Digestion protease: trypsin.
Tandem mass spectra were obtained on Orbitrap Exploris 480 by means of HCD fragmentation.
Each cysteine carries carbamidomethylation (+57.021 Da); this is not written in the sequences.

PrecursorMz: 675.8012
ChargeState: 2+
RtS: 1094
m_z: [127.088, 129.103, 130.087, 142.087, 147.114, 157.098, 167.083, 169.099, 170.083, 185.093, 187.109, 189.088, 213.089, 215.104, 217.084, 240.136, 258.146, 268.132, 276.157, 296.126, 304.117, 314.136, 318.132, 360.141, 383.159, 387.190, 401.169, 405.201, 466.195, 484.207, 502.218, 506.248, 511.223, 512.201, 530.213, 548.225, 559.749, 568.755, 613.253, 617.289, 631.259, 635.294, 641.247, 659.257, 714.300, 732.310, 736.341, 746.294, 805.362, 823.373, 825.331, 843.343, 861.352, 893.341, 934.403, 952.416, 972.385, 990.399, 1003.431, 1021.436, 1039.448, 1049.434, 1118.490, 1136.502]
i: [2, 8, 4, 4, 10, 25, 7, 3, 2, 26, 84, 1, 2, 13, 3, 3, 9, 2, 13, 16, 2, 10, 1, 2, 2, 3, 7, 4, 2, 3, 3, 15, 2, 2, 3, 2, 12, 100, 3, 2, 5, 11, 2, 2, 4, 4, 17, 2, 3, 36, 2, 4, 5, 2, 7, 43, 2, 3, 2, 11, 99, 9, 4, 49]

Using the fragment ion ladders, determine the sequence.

The precursor ion at m/z 675.8012 carries charge 2+, so its neutral mass is 1349.588 Da.

The y ions, taken from the C-terminus, build up from water plus a proton (19.018):
y1 147.114: +128.096 = K
y2 276.157: +129.043 = E
y3 405.201: +129.044 = E
y4 506.248: +101.047 = T
y5 635.294: +129.046 = E
y6 736.341: +101.047 = T
y7 823.373: +87.032 = S
y8 952.416: +129.043 = E
y9 1039.448: +87.032 = S
y10 1136.502: +97.054 = P
Last y -> MH+ (whole peptide): 214.09 = a gap, perhaps D + V

These steps get as far as [214.09 Da]PSESTETEEK, leaving the gaps open.

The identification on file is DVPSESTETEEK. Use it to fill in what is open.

- DV: calculated 214.095, observed 214.09
The peptide's calculated mass is 1349.583 Da.

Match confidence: confident
Peak assignments:
ion	m/z
y1-H2O	129.103
y1-NH3	130.087
y1	147.114
int PS-CO	157.098
int PS-H2O	167.083
int PS	185.093
a2	187.109
int ST	189.088
b2	215.104
int SE	217.084
y2-H2O	258.146
y2	276.157
int PSE-H2O	296.126
int SES	304.117
int PSE	314.136
int EST	318.132
int ETE	360.141
y3-H2O	387.190
int PSES	401.169
y3	405.201
int PSEST	502.218
y4	506.248
y9-H2O++	511.223
y10-H2O++	559.749
y10++	568.755
int PSESTE	631.259
y5	635.294
y6	736.341
y7-H2O	805.362
y7	823.373
y8-H2O	934.403
y8	952.416
y9-H2O	1021.436
y9	1039.448
y10-H2O	1118.490
y10	1136.502